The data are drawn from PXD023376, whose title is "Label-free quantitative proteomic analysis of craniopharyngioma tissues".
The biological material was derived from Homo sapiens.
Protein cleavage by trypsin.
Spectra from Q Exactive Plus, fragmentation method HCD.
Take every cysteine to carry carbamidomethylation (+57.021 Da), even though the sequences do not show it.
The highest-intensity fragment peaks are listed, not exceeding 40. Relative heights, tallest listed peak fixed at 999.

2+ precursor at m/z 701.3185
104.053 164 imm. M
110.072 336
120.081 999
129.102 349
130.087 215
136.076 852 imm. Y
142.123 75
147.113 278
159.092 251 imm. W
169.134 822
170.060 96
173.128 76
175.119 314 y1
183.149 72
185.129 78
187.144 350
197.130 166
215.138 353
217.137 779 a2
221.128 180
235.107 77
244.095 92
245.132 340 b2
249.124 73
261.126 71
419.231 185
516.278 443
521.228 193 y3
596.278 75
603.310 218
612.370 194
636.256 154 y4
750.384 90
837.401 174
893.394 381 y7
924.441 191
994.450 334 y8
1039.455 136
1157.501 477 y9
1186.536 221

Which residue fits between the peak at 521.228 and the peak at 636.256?
The residue mass of aspartate (D) is 115.027, which matches the gap of 115.028.

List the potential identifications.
{"IMYTGTVDCWR": 0.99}